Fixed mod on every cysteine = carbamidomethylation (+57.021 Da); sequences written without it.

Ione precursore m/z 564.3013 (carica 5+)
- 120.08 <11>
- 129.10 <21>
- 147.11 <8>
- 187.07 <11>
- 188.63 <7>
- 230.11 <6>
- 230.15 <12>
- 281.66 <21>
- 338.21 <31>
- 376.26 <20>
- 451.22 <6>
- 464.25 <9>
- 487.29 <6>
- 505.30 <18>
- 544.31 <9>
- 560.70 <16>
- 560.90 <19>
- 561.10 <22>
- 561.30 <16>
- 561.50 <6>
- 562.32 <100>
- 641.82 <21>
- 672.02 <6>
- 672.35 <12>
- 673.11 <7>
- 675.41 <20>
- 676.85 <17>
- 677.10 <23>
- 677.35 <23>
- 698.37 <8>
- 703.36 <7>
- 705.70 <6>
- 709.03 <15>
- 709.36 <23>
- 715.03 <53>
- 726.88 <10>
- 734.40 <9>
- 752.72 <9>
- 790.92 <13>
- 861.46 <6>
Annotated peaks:
m/z 147.11: y1
m/z 376.26: y3
m/z 188.63: y3²⁺
m/z 505.30: y4
m/z 562.32: y5
m/z 281.66: y5²⁺
m/z 675.41: y6
m/z 338.21: y6²⁺
m/z 861.46: y8
m/z 464.25: b8²⁺
m/z 641.82: b11²⁺
m/z 698.37: b12²⁺
m/z 726.88: b13²⁺
m/z 790.92: b14²⁺
m/z 561.30: b15³⁺
m/z 672.02: b18³⁺
m/z 715.03: b19³⁺
m/z 752.72: b20³⁺
m/z 129.10: y1-H2O
m/z 487.29: y4-H2O
m/z 544.31: y5-H2O
m/z 560.70: parent-H2O⁵⁺
m/z 560.90: parent-NH3⁵⁺
m/z 187.07: internal GE
m/z 230.11: internal TQ
m/z 230.15: internal KT
m/z 120.08: Imm-F
m/z 561.10: parent-NH3⁵⁺ 13C
m/z 672.35: b18³⁺ 13C
What it could be: {"LSEVGRREPEELGKTQFGEIGETKK": 0.99}
Modified residues: none | Formula: C121H201N35O42 | Monoisotopic mass: 2816.4668 Da | Mass error: +1.2 ppm | Explained intensity: 79% | Backbone bonds with an ion: 13 of 24 | Source protein: Outer dynein arm-docking complex subunit 4 (ODAD4, Q96NG3) | Residues: 638-662 | Species: Homo sapiens

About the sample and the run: The biological source of the sample is Homo sapiens. Digest: trypsin. The experiment used HCD for fragmentation.